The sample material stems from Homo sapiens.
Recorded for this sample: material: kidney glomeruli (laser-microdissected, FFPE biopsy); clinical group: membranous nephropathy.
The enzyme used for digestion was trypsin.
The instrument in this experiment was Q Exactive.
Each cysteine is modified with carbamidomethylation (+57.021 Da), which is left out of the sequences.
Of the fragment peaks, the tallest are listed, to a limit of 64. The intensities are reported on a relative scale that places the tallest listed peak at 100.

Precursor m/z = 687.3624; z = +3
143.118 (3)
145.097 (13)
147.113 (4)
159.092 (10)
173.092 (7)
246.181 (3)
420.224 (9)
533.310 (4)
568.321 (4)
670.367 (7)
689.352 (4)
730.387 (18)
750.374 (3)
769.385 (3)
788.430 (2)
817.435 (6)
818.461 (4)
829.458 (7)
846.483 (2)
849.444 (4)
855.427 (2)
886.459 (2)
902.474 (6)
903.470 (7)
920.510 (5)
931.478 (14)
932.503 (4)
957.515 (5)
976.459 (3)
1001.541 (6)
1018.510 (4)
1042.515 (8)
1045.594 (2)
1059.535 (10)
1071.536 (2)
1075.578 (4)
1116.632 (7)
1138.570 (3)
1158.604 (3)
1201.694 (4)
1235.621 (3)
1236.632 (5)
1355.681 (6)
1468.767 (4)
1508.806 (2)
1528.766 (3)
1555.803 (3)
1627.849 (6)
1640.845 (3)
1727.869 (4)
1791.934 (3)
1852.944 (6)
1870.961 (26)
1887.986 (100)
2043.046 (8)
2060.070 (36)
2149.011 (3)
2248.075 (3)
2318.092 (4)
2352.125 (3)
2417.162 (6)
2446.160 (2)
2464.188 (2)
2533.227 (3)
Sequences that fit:
1. TAPYKNVNIQNFHISWK | firm, 99%
Chemical formula: C96H142N26O25
Calculated monoisotopic mass: 2059.0639 Da
Matched intensity: 57%
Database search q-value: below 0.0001
From protein: Alpha-actinin-1 (ACTN1, P12814)
Protein positions: 158-174
Residues whose order the peaks leave open: T1-A2, P3-I9, S15-W16
Ions assigned: 147.11 = y1 | 420.22 = y3 | 533.31 = y4 | 670.37 = y5 | 817.44 = y6 | 931.48 = y7 | 1059.54 = y8 | 1887.99 = y15 | 173.09 = b2 | 1001.54 = b9 | 1640.85 = b14 | 1042.52 = y8-NH3 | 1870.96 = y15-NH3 | 145.10 = a2 | 2060.07 = p | 159.09 = Imm-W